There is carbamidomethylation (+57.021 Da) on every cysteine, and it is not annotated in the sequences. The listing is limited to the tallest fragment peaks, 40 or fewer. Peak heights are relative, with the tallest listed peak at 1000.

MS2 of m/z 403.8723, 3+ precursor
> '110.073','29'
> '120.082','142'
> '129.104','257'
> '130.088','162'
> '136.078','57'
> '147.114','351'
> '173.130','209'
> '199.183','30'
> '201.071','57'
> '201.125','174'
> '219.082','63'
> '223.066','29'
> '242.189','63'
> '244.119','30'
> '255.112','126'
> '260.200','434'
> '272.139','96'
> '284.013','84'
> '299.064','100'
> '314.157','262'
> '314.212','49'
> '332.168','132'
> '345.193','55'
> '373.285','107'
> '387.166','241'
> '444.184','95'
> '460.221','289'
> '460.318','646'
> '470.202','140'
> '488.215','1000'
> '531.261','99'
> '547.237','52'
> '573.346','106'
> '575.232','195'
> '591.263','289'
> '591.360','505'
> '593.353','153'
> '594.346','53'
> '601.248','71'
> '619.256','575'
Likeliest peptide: N[+0.9840]RDTMMSLLK, probability 0.99
Elemental formula: C49H88N14O17S2
Calculated monoisotopic mass: 1208.5893 Da
Precursor mass error: +4.7 ppm
Intensity explained: 84%
From protein: Lysophosphatidic acid receptor 1 (LPAR1, Q92633)
Position in protein: 249-258
Organism: Homo sapiens
Precursor neutral mass: 1208.595 Da
Stretches of unproven order: N1-R2
Explained peaks: y1 (147.11) | y2 (260.20) | y3 (373.29) | y4 (460.32) | y5 (591.36) | b2 (272.14) | b3 (387.17) | b4 (488.22) | b5 (619.26) | y1-H2O (129.10) | y1-NH3 (130.09) | y2-H2O (242.19) | y5-H2O (573.35) | b2-NH3 (255.11) | b4-H2O (470.20) | b5-H2O (601.25) | a4 (460.22) | a5 (591.26) | int(SL-CO) (173.13) | int(MS-H2O) (201.07) | int(SL) (201.13) | int(MS) (219.08) | int(MSL-H2O) (314.16) | int(SLL) (314.21) | int(MSL) (332.17)

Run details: The sample was taken from Homo sapiens. For digestion, trypsin was used. Note that fragmentation was by HCD.